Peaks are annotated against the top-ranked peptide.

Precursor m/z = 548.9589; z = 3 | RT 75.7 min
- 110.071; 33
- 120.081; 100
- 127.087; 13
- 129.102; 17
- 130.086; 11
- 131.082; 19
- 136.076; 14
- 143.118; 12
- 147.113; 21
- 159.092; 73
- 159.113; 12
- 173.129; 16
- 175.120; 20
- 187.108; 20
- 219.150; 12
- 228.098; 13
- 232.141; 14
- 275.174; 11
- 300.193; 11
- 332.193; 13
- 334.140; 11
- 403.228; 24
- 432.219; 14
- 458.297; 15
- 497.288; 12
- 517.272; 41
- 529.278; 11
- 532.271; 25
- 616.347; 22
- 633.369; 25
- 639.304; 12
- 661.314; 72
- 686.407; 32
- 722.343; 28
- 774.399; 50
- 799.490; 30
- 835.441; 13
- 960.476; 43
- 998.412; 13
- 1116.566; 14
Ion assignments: 147.113 y1 +K | 275.174 y2 +Q | 332.193 y3 +G | 403.228 y4 +A | 532.271 y5 +E | 661.314 y6 +E | 774.399 y7 +L | 960.476 y8 +W | 1116.566 y10 +GV | 129.102 y1-H2O | 130.086 y1-NH3 | 228.098 b3-H2O | 131.082 a2 | 159.092 W immonium
Peptide: GTSVIAGVWLEEAGQK
Match confidence: firm, 99%
Molecular formula: C73H117N19O24
Calculated mass: 1643.8519 Da
Neutral mass: 1643.855 Da
Apparently also in the isolation window: VSIILDPLTK (2+), giving 187.108 b2 | 300.193 b3 | 458.297 y4 | 686.407 y6 | 799.490 y7

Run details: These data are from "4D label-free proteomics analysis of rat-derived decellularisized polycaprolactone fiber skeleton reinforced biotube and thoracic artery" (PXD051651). Biological source: Rattus norvegicus. The study profiles the proteins in two decellularized rat-derived scaffolds to judge their capacity to induce vascular regeneration as vascular grafts. It compares a decellularized polycaprolactone fiber skeleton reinforced biotube with decellularized thoracic artery using label-free proteomics. Sample details: material: decellularized polycaprolactone fiber reinforced biotube. Digestion enzyme: trypsin. MS/MS on Orbitrap Fusion, fragmentation by HCD.